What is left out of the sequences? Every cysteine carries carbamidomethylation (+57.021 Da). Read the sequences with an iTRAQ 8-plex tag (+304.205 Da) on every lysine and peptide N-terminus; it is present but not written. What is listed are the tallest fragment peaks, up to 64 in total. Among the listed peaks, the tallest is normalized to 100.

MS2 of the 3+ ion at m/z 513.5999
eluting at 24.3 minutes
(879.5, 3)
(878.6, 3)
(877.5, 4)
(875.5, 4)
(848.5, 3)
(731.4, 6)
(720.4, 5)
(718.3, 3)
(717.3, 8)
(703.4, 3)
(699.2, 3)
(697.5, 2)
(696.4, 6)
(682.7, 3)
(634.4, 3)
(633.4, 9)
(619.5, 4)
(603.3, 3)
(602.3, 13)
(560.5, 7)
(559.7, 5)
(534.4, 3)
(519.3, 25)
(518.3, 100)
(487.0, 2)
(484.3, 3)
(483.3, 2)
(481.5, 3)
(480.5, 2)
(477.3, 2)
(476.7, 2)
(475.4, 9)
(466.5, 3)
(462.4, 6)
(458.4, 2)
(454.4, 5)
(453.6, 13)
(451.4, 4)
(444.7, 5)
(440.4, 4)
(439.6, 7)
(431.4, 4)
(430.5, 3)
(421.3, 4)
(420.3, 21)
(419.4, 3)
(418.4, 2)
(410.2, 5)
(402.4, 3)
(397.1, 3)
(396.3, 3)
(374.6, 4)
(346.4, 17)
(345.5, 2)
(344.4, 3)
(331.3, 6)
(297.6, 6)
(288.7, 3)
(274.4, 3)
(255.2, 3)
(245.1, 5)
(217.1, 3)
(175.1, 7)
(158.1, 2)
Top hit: DRN[+0.9840]GASDPFVR
Estimated confidence: secure, 98%
Modified residues: deamidation on N3 | Intensity explained: 50% | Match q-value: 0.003 | Observed mass: 1537.778 Da
Peak labels:
175.1 → y1
346.4 → b3++
396.3 → y7++
420.3 → b1
453.6 → b6++
518.3 → y4
519.3 → y4 iso1
633.4 → y5
634.4 → y5 iso1
720.4 → y6
731.4 → b4-NH3
848.5 → y8

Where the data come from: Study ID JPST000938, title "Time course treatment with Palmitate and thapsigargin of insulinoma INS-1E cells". Sample: Rattus rattus. The sample: material: INS-1E insulinoma cells; strain: INS-1E. The digesting enzyme was trypsin. Recorded with CID fragmentation (instrument: LTQ Orbitrap Velos). Low-resolution MS/MS; allow 0.5 m/z on fragment masses.